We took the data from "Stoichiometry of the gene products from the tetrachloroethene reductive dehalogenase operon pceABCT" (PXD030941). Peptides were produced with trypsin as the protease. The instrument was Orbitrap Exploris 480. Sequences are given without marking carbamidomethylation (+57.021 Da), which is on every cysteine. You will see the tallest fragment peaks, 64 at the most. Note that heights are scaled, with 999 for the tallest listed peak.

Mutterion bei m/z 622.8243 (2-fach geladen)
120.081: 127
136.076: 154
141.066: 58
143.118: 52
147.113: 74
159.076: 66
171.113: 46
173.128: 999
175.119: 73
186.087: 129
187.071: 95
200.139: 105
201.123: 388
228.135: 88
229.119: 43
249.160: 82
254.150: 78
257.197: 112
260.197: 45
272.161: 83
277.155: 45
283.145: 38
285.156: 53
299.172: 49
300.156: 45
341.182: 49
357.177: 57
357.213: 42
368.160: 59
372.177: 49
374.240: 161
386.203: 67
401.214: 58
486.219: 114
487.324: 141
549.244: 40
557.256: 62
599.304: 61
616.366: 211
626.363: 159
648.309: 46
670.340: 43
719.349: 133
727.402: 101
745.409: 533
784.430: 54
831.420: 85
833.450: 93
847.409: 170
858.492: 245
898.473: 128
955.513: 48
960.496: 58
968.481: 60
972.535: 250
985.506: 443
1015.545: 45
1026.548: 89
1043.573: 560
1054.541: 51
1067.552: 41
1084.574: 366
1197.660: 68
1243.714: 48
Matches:
* GLNIQAVVCDR: 90%
Molecular formula: C51H89N17O17S; Monoisotopic mass: 1243.6343 Da; Precursor mass error: -0.2 ppm; Bonds covered: 7 of 10; Neutral mass: 1243.634 Da; Peptide ends: one end was not made by the enzyme; Residues the ladder does not order: G1-L2, V8-D10
What each peak is: 847.409 y7 | 719.349 y6 | 175.119 y1 | 960.496 y8 | 285.156 b3 | 143.118 a2 | 648.309 y5 | 171.113 b2 | 549.244 y4